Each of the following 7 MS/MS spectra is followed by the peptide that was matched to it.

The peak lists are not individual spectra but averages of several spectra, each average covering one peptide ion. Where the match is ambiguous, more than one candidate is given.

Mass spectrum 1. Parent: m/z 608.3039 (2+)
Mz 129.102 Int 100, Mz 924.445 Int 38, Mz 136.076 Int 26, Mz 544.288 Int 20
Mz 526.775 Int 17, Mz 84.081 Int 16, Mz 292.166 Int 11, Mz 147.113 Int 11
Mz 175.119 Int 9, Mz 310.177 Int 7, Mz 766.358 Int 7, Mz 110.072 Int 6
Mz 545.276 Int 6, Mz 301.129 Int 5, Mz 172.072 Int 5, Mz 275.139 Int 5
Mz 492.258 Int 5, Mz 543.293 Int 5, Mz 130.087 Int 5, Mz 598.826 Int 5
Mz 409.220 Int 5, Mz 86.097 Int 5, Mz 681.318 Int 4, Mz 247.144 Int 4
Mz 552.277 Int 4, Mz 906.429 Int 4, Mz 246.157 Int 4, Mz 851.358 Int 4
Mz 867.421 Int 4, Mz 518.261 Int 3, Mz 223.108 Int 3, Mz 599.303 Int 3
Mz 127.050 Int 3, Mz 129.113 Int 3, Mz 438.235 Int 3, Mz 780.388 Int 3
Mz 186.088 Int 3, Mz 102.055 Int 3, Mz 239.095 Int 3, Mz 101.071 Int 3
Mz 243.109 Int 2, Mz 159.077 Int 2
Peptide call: YKGSVENGAYK [confident, 99%]
Molecular formula: C54H82N14O18
Intensity explained: 71%
Cleavages seen: 9 of 10
Organism: Escherichia coli
Stretches of unproven order: G8-A9
Fragment ions:
| m/z | ion |
|---|---|
| 147.113 | y1 |
| 310.177 | y2 |
| 438.235 | y4 |
| 552.277 | y5 |
| 681.318 | y6 |
| 780.388 | y7 |
| 867.421 | y8 |
| 924.445 | y9 |
| 526.775 | y10 2+ |
| 292.166 | b2 |
| 906.429 | b9 |
| 129.102 | y1-H2O |
| 130.087 | y1-NH3 |
| 275.139 | b2-NH3 |
| 518.261 | b5-NH3 |
| 599.303 | precursor-H2O 2+ |
| 243.109 | int NGA |
| 84.081 | K-NH3 immonium |
| 102.055 | E immonium |
| 136.076 | Y immonium |

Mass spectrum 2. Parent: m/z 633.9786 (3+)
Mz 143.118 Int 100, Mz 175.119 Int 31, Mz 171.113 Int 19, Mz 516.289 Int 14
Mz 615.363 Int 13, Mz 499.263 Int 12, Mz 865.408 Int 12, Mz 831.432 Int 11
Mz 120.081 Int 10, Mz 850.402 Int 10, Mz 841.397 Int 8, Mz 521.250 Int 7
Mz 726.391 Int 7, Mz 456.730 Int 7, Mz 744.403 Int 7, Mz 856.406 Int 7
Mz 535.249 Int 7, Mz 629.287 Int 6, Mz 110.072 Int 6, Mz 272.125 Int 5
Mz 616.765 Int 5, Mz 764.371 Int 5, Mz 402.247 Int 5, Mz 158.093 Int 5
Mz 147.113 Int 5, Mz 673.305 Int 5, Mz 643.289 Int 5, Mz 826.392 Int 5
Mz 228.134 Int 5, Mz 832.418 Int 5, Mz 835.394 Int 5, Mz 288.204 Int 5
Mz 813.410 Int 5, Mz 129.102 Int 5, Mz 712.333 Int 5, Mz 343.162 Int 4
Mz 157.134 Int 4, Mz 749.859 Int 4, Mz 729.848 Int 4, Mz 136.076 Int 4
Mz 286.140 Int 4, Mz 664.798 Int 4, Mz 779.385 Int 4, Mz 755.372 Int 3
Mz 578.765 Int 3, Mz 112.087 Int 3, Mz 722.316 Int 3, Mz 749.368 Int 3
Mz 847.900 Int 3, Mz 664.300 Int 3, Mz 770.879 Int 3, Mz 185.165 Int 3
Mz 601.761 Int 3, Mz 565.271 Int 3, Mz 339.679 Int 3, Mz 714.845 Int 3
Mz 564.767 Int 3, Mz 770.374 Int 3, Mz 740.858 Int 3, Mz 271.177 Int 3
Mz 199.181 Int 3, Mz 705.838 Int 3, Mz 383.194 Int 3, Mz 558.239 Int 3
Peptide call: GLGDVLISFESEVNNIR + a potassium ion in place of a proton (+37.956 Da) (site open) [confident, 99%]
Organism: Escherichia coli
Fragment ions:
| m/z | ion |
|---|---|
| 175.119 | y1 |
| 288.204 | y2 |
| 402.247 | y3 |
| 516.289 | y4 |
| 615.363 | y5 |
| 744.403 | y6 |
| 831.432 | y7 |
| 616.765 | y10 2+ |
| 673.305 | y11 2+ |
| 729.848 | y12 2+ |
| 779.385 | y13 2+ |
| 865.408 | y15 2+ |
| 171.113 | b2 |
| 228.134 | b3 |
| 343.162 | b4 |
| 158.093 | y1-NH3 |
| 271.177 | y2-NH3 |
| 499.263 | y4-NH3 |
| 726.391 | y6-H2O |
| 664.300 | y11-H2O 2+ |
| 664.798 | y11-NH3 2+ |
| 770.374 | y13-H2O 2+ |
| 770.879 | y13-NH3 2+ |
| 856.406 | y15-H2O 2+ |
| 143.118 | a2 |
| 272.125 | int GDV |
| 286.140 | int LGD |
| 112.087 | R-NH3 immonium |
| 120.081 | F immonium |

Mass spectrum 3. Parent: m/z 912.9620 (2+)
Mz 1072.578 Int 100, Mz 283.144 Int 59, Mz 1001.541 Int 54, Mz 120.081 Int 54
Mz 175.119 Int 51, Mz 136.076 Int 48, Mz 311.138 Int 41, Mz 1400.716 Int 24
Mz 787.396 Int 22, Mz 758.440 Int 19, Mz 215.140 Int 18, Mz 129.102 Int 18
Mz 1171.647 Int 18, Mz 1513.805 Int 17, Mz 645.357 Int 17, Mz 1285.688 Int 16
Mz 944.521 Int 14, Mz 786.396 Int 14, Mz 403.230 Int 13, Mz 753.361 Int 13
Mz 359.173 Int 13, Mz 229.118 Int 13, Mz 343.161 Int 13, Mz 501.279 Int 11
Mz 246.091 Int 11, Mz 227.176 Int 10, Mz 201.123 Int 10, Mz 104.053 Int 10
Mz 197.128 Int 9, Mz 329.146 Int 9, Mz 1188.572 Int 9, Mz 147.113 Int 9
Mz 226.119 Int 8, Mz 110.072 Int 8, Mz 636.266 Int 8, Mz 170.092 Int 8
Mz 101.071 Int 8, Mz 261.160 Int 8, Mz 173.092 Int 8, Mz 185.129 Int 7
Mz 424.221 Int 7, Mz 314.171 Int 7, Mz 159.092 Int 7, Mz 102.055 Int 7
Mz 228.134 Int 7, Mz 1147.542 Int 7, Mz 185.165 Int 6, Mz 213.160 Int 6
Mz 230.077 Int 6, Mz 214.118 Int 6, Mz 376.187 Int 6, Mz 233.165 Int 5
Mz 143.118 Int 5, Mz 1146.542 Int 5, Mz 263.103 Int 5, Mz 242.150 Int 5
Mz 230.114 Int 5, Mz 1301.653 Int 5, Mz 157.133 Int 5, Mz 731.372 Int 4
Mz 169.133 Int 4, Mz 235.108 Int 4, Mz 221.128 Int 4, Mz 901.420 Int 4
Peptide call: YFLDN[Deamidated]VAGWILELDR [confident, 99%]
Molecular formula: C86H125N19O25
Intensity explained: 63%
Cleavages seen: 10 of 14
Organism: Escherichia coli
Stretches of unproven order: Y1-F2, D4-N5, L11-E12, L13-D14
Fragment ions:
| m/z | ion |
|---|---|
| 175.119 | y1 |
| 403.230 | y3 |
| 645.357 | y5 |
| 758.440 | y6 |
| 944.521 | y7 |
| 1001.541 | y8 |
| 501.279 | y8 2+ |
| 1072.578 | y9 |
| 1171.647 | y10 |
| 311.138 | b2 |
| 424.221 | b3 |
| 636.266 | b5-H2O |
| 283.144 | a2 |
| 201.123 | int LD-CO |
| 227.176 | int IL |
| 228.134 | int VAG |
| 229.118 | int LD |
| 233.165 | int FL-CO |
| 261.160 | int FL |
| 343.161 | int N[Deamidated]VAG |
| 376.187 | int FLD |
| 102.055 | E immonium |
| 120.081 | F immonium |
| 136.076 | Y immonium |
| 159.092 | W immonium |

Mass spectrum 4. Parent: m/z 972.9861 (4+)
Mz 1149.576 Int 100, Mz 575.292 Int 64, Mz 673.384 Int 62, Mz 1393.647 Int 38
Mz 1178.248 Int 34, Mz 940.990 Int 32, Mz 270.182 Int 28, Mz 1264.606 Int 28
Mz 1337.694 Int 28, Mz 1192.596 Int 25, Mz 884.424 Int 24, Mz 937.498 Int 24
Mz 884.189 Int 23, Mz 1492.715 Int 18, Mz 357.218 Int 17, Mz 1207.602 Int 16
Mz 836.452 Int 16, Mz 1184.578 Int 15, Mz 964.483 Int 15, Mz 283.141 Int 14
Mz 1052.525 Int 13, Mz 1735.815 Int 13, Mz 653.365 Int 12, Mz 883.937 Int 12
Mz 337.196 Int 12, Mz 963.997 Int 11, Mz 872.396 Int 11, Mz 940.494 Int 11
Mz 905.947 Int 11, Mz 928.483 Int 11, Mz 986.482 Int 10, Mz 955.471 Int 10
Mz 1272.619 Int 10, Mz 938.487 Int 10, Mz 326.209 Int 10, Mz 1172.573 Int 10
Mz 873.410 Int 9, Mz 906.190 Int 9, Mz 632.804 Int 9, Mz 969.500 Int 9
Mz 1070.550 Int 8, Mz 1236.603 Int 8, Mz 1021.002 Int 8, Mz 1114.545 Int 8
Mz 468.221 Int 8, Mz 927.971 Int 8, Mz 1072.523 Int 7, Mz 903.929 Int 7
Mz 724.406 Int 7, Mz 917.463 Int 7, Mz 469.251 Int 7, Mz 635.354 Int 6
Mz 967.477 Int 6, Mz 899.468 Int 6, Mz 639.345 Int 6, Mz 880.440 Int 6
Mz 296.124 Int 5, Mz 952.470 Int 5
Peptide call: VVASPGQGQQFEIQASKVEVAGWVEDPDTYPMAAKR [probable, 90%]
Molecular formula: C172H266N46O55S
Intensity explained: 55%
Cleavages seen: 13 of 35
Organism: Escherichia coli
Stretches of unproven order: V1-A3, P5-Q7, G8-V20, G22-W23, P31-R36
Fragment ions:
| m/z | ion |
|---|---|
| 673.384 | y6 |
| 337.196 | y6 2+ |
| 836.452 | y7 |
| 937.498 | y8 |
| 469.251 | y8 2+ |
| 1052.525 | y9 |
| 1149.576 | y10 |
| 575.292 | y10 2+ |
| 1264.606 | y11 |
| 632.804 | y11 2+ |
| 1393.647 | y12 |
| 1492.715 | y13 |
| 1735.815 | y15 |
| 903.929 | y16 2+ |
| 1178.248 | y32 3+ |
| 270.182 | b3 |
| 357.218 | b4 |
| 639.345 | b7 |
| 283.141 | int PGQ |
| 468.221 | int PGQGQ |
| 938.487 | y8 isotope |

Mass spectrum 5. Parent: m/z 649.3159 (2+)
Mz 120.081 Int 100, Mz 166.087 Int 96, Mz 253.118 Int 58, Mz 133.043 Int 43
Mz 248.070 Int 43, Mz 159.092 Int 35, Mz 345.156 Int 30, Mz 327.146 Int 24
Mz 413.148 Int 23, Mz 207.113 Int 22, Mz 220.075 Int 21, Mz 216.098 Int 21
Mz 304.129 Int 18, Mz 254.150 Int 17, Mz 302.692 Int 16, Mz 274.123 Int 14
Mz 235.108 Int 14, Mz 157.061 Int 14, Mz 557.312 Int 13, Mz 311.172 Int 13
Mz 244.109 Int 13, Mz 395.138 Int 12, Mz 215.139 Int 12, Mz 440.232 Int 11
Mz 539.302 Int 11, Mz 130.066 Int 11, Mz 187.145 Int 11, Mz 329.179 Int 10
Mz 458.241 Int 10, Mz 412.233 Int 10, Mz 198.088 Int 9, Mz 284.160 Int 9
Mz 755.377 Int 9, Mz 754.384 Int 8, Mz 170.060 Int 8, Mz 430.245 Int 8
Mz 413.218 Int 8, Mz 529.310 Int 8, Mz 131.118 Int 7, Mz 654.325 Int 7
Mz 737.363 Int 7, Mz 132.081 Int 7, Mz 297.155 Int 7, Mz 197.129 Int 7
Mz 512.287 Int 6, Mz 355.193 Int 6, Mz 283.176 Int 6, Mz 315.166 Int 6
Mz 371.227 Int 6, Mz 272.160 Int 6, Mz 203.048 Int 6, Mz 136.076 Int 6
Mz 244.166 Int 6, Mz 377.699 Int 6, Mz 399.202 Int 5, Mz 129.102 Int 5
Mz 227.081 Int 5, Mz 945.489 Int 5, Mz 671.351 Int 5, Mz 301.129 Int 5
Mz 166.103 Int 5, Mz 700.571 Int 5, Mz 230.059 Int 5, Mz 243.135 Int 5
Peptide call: WGTLVNTLC[Carbamidomethyl]SF [confident, 99%]
Molecular formula: C59H88N14O17S
Intensity explained: 77%
Cleavages seen: 8 of 10
Organism: Escherichia coli
Stretches of unproven order: W1-G2, T7-L8
Fragment ions:
| m/z | ion |
|---|---|
| 166.087 | y1 |
| 253.118 | y2 |
| 413.148 | y3 |
| 244.109 | b2 |
| 345.156 | b3 |
| 458.241 | b4 |
| 557.312 | b5 |
| 671.351 | b6 |
| 235.108 | y2-H2O |
| 395.138 | y3-H2O |
| 327.146 | b3-H2O |
| 440.232 | b4-H2O |
| 539.302 | b5-H2O |
| 654.325 | b6-NH3 |
| 754.384 | b7-H2O |
| 755.377 | b7-NH3 |
| 430.245 | a4 |
| 529.310 | a5 |
| 187.145 | int TL-CO |
| 197.129 | int TL-H2O |
| 198.088 | int NT-H2O |
| 215.139 | int TL |
| 216.098 | int NT |
| 220.075 | int C[Carbamidomethyl]S-CO |
| 230.059 | int C[Carbamidomethyl]S-H2O |
| 248.070 | int C[Carbamidomethyl]S |
| 254.150 | int GTL-H2O |
| 272.160 | int GTL |
| 274.123 | int LC[Carbamidomethyl] |
| 297.155 | int VNT-H2O |
| 311.172 | int NTL-H2O |
| 315.166 | int VNT |
| 329.179 | int NTL |
| 371.227 | int GTLV |
| 120.081 | F immonium |
| 133.043 | C(cam) immonium |
| 159.092 | W immonium |

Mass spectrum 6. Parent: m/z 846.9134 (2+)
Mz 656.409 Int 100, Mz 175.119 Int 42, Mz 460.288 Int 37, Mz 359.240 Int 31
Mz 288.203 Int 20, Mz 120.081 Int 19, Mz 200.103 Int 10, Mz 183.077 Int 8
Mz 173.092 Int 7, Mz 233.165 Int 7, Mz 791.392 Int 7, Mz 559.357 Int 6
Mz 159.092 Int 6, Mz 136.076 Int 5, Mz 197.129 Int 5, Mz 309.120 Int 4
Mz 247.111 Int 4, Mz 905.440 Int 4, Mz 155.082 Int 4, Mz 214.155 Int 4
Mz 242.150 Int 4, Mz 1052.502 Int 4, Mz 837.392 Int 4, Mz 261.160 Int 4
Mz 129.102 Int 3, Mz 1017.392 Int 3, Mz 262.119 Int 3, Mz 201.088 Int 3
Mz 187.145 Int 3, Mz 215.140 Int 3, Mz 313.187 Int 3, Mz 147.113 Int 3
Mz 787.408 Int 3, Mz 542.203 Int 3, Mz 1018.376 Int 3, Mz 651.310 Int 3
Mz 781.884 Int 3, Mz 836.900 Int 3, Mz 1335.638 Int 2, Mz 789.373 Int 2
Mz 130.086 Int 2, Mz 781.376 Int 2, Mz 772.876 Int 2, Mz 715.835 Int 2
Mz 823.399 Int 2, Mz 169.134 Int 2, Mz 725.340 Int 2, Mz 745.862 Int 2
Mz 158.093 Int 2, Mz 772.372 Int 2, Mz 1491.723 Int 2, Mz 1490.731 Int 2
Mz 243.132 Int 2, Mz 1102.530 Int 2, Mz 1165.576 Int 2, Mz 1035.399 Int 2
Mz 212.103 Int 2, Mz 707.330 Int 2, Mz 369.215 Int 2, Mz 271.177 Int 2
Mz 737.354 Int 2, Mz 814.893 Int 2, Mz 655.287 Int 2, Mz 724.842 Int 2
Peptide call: EAGCAQLFNCPVTAIR [probable, 90%]
Molecular formula: C72H117N21O22S2
Intensity explained: 74%
Cleavages seen: 7 of 15
Organism: Escherichia coli
Stretches of unproven order: E1-A2, G3-C10
Fragment ions:
| m/z | ion |
|---|---|
| 175.119 | y1 |
| 288.203 | y2 |
| 359.240 | y3 |
| 460.288 | y4 |
| 559.357 | y5 |
| 656.409 | y6 |
| 201.088 | b2 |
| 158.093 | y1-NH3 |
| 271.177 | y2-NH3 |
| 183.077 | b2-H2O |
| 542.203 | b6-H2O |
| 655.287 | b7-H2O |
| 173.092 | a2 |
| 169.134 | int PV-CO |
| 197.129 | int PV |
| 200.103 | int AQ |
| 214.155 | int QL-CO |
| 233.165 | int LF-CO |
| 242.150 | int QL |
| 261.160 | int LF |
| 262.119 | int FN |
| 313.187 | int AQL |
| 369.215 | int PVTA |
| 120.081 | F immonium |

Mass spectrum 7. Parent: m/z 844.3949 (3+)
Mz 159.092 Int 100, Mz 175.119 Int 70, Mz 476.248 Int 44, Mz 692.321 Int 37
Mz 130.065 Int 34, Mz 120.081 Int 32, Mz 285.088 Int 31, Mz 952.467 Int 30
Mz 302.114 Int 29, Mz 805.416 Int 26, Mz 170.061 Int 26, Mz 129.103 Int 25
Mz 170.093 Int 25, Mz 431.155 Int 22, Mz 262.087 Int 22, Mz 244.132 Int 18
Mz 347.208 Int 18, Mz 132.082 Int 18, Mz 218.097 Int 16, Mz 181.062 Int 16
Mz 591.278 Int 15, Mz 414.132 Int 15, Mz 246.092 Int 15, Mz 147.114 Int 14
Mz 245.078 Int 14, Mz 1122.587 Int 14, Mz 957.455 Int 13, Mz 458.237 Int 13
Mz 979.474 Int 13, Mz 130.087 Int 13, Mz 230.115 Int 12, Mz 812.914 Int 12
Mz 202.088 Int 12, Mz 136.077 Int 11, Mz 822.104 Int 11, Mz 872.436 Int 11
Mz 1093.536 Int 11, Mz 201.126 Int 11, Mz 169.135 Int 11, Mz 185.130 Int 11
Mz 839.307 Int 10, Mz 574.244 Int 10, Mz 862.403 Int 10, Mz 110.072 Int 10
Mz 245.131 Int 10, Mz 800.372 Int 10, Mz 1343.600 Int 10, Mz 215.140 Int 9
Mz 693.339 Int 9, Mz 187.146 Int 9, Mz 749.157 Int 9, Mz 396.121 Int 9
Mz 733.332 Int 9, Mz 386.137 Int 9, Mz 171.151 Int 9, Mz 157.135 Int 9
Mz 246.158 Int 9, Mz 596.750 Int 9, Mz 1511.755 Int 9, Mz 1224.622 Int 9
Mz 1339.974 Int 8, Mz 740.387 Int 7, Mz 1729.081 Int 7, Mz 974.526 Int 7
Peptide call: WDEVGVDVVAEATGLFLTDETAR plus a potassium ion in place of a proton (+37.956 Da), site not determined [confident, 99%]
Organism: Escherichia coli
Fragment ions:
| m/z | ion |
|---|---|
| 175.119 | y1 |
| 246.158 | y2 |
| 347.208 | y3 |
| 476.248 | y4 |
| 591.278 | y5 |
| 692.321 | y6 |
| 805.416 | y7 |
| 952.467 | y8 |
| 1122.587 | y10 |
| 302.114 | b2 |
| 431.155 | b3 |
| 458.237 | y4-H2O |
| 230.115 | y4-NH3 2+ |
| 574.244 | y5-NH3 |
| 187.146 | int LT-CO |
| 215.140 | int LT |
| 245.078 | int DE |
| 120.081 | F immonium |
| 159.092 | W immonium |

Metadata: Derived from Escherichia coli. The fragments were produced by HCD.